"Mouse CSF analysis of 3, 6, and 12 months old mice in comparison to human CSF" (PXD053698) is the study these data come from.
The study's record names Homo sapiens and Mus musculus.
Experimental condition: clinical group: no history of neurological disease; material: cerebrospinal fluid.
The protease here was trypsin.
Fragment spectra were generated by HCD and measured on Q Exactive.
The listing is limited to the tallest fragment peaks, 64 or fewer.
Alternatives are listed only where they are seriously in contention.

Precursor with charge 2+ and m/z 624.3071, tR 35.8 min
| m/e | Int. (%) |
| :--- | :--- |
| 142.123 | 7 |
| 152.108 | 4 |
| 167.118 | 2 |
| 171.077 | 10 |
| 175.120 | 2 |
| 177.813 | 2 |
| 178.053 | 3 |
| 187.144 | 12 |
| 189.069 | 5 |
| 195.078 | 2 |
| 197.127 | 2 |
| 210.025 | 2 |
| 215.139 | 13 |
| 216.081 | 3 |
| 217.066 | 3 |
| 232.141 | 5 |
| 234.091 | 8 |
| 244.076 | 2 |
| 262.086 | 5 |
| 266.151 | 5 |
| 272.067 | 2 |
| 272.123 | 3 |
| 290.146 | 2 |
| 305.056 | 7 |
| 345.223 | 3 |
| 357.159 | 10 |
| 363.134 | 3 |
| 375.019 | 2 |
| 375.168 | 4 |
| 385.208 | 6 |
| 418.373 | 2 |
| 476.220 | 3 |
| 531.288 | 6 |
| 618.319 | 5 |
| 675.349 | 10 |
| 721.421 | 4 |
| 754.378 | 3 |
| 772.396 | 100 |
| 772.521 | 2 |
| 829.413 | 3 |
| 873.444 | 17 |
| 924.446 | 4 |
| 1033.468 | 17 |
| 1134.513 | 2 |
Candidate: LTC[+57.0215]TPGSGELGR, 0.99
Chemical formula: C50H86N16O19S | Monoisotopic mass: 1246.5976 Da | Precursor mass error: +1.7 ppm | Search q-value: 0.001 | Protein: ATP-binding cassette sub-family A member 2 (ABCA2, Q9BZC7) | Residues: 237-248 | Order not fixed by the main ion series: G8-E9
Marked peaks: {"175.120": "y1", "232.141": "y2", "345.223": "y3", "531.288": "y5", "618.319": "y6", "675.349": "y7", "772.396": "y8", "873.444": "y9", "1033.468": "y10", "1134.513": "y11", "215.139": "b2", "375.168": "b3", "476.220": "b4", "754.378": "y8-H2O", "197.127": "b2-H2O", "357.159": "b3-H2O", "187.144": "a2", "234.091": "internal TC[+57.0215]-CO", "244.076": "internal TC[+57.0215]-H2O", "262.086": "internal TC[+57.0215]", "363.134": "internal TC[+57.0215]T"}